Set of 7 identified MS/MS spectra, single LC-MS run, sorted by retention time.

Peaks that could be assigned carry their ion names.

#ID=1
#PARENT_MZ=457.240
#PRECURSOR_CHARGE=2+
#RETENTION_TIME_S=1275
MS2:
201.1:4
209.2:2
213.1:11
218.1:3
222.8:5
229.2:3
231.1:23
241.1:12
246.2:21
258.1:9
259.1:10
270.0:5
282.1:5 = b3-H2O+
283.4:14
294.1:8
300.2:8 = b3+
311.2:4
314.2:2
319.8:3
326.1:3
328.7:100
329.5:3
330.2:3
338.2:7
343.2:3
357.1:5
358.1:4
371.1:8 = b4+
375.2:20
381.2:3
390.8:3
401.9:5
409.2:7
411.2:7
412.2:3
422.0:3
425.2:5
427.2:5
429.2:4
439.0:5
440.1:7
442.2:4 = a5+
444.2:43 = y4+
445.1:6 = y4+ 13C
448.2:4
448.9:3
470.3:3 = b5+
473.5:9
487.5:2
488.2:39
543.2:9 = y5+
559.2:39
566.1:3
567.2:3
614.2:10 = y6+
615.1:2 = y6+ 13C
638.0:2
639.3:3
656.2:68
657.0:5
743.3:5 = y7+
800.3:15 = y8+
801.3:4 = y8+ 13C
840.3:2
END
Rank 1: LGEAVPGDR
Est. probability: 0.99
Calculated monoisotopic mass: 912.4665 Da
Matched intensity: 19%
Protein's organism: Bacillus subtilis
Residues whose order the peaks leave open: P6-R9

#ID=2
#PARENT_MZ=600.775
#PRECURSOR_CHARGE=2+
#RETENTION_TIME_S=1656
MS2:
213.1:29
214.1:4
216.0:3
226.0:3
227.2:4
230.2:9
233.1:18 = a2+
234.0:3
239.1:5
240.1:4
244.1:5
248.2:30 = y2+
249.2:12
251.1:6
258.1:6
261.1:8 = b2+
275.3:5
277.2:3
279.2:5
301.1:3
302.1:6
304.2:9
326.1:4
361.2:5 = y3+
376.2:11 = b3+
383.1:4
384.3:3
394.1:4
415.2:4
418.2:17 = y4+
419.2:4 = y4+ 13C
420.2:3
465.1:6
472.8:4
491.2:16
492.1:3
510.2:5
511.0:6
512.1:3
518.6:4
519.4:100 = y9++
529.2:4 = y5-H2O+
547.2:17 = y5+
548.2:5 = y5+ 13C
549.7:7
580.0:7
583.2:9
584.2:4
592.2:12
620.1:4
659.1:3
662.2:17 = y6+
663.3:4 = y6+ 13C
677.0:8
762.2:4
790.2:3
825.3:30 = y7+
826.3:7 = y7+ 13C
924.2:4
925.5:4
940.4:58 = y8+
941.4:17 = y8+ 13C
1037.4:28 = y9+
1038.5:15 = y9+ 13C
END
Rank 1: YPDYDEGITK
Est. probability: 0.99
Calculated monoisotopic mass: 1199.5346 Da
Matched intensity: 60%
Protein's organism: Bacillus subtilis
Residues whose order the peaks leave open: T9-K10

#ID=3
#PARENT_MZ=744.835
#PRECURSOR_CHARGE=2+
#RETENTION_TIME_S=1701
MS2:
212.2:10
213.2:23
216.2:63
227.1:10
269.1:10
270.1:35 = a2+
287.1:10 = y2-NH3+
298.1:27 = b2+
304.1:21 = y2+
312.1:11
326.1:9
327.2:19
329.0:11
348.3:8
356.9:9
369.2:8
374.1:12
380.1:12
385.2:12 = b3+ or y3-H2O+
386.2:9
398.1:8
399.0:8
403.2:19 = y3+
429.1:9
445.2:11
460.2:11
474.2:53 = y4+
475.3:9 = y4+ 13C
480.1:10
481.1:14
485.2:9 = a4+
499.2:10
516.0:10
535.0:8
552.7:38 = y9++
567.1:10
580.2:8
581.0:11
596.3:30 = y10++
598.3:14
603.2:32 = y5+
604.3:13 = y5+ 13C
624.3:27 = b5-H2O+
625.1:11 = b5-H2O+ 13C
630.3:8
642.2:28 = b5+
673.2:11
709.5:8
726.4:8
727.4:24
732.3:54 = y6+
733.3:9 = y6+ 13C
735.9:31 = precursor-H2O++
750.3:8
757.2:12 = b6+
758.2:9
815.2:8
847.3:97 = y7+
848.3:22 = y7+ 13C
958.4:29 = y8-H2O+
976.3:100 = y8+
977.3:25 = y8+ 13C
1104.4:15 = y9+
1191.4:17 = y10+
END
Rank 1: [-17.0265]-QWSKEDEEAVER
Est. probability: 0.99
Calculated monoisotopic mass: 1487.6529 Da
Matched intensity: 63%
Protein's organism: Bacillus subtilis
Residues whose order the peaks leave open: Q1-W2, E11-R12

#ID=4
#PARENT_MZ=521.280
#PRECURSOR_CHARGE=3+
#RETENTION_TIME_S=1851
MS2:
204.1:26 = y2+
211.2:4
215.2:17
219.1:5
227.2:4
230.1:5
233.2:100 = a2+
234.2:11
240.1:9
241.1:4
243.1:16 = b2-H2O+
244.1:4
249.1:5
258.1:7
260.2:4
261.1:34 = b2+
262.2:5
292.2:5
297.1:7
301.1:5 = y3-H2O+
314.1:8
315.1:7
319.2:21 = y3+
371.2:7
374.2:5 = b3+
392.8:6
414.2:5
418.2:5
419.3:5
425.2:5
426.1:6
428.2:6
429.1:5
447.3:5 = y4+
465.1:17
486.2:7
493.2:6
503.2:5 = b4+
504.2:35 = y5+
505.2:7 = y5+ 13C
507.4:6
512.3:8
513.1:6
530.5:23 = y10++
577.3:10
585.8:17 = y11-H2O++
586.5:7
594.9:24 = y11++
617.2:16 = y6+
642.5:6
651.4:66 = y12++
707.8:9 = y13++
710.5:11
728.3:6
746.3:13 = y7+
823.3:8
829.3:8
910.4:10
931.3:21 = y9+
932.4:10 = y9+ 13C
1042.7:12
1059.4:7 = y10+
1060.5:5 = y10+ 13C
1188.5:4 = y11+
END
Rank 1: FIIEQGQEIGKDGK
Est. probability: 0.99
Calculated monoisotopic mass: 1560.8148 Da
Matched intensity: 62%
Protein's organism: Bacillus subtilis
Residues whose order the peaks leave open: G6-Q7, G13-K14

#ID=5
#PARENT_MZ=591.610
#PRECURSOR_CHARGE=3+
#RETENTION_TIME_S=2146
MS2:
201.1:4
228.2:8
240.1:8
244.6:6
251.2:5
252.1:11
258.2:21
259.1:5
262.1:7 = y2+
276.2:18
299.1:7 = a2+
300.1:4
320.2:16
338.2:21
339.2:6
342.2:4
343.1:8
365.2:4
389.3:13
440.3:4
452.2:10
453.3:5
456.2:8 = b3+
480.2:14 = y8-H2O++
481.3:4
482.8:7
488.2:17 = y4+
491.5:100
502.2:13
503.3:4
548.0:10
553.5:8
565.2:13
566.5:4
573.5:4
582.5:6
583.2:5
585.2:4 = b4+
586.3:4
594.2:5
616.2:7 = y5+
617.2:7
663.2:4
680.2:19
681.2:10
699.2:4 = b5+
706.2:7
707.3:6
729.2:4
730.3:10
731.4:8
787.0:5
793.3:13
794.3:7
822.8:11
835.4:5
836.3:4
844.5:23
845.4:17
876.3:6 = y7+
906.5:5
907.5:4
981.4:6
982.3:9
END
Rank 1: YYEENPTFIQPESR
Est. probability: 0.90
Calculated monoisotopic mass: 1771.8053 Da
Matched intensity: 12%
Protein's organism: Bacillus subtilis
Residues whose order the peaks leave open: Y1-E3, P6-T7, F8-I9, P11-E12, S13-R14

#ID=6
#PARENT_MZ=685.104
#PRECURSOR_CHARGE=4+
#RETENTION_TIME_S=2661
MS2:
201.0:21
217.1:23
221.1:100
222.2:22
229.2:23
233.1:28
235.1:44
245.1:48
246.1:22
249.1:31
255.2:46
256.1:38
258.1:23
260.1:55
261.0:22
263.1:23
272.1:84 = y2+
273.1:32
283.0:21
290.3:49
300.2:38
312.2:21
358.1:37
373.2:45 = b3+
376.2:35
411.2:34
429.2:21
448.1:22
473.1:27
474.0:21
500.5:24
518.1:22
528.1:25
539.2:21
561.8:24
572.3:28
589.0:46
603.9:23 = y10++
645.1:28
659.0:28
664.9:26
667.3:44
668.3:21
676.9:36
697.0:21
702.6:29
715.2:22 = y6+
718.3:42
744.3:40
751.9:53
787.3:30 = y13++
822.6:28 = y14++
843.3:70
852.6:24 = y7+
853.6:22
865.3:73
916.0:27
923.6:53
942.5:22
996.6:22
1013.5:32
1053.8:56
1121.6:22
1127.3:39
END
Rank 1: SVWLFDC[+57.0215]GEATQHQILHTTIKPR
Est. probability: 0.90
Calculated monoisotopic mass: 2736.3806 Da
Matched intensity: 12%
Protein's organism: Bacillus subtilis
Residues whose order the peaks leave open: S1-W3, L4-E9, T11-H13, Q14-L16, T18-K21, P22-R23

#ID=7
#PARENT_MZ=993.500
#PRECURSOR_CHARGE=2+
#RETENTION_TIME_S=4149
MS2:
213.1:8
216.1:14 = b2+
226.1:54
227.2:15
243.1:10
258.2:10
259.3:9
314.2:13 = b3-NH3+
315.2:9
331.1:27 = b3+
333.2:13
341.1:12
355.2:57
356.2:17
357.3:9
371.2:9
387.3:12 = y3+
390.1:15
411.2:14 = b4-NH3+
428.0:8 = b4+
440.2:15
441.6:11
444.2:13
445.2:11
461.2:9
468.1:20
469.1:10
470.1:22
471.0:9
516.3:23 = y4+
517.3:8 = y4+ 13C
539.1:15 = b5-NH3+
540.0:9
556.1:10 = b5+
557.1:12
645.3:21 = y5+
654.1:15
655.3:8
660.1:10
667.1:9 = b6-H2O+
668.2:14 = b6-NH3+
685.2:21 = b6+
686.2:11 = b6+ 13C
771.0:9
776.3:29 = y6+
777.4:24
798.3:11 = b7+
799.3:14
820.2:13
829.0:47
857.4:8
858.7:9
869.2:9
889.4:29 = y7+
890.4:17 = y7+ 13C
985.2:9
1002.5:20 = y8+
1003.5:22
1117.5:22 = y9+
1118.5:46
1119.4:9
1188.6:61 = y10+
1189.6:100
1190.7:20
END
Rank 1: TNDPQEIADLLMEEVIR
Est. probability: 0.99
Calculated monoisotopic mass: 1984.9776 Da
Matched intensity: 35%
Protein's organism: Bacillus subtilis
Residues whose order the peaks leave open: T1-N2, V15-R17

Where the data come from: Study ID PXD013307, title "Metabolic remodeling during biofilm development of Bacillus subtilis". Species of origin: Bacillus subtilis subsp. subtilis NCIB 3610 = ATCC 6051 = DSM 10. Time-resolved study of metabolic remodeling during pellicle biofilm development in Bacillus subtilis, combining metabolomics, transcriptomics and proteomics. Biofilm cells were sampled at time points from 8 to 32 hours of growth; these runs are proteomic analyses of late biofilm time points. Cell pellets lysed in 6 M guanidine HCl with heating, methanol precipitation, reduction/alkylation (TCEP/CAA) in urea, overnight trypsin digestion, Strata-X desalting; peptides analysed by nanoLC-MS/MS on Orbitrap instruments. The digest was prepared with trypsin. Fragmentation was done with HCD. The fragment scans are low resolution (about ±0.5 m/z).